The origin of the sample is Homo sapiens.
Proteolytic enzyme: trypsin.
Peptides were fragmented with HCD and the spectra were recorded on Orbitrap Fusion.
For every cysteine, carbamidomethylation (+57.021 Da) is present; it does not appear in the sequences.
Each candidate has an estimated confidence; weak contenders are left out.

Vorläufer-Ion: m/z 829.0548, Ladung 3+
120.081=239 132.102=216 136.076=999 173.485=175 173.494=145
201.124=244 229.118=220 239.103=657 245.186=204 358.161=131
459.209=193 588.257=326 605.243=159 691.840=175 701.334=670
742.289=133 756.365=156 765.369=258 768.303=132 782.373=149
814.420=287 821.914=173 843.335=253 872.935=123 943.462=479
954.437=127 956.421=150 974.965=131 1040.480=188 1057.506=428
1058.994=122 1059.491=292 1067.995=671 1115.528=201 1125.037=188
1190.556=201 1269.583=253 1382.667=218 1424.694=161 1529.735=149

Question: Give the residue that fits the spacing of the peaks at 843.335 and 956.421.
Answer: Spacing 113.086 -> leucine or isoleucine (L/I), residue mass 113.084.

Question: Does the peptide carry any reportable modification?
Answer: Negative.

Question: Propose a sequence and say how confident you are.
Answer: LSEEEILENPDLFLTSEATDYG
Estimated probability: 99%

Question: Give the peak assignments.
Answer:
120.081,imm F
136.076,imm Y
201.124,b2
229.118,DL internal
239.103,y2
459.209,b4
588.257,b5
701.334,b6
742.289,y7
814.420,b7
843.335,y8
943.462,b8
956.421,y9
1040.480,b9-17
1057.506,b9
1269.583,b11
1382.667,b12
1529.735,b13

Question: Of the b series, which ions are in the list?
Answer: b2, b4, b5, b6, b7, b8, b9, b11, b12 and b13.

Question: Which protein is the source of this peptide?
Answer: Reticulocalbin-2 (RCN2, Q14257), residues 283 to 304.

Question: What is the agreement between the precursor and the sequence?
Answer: Compared with the calculated m/z (829.0550), the error amounts to -0.2 ppm.

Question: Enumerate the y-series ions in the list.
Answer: y2, y7, y8 and y9.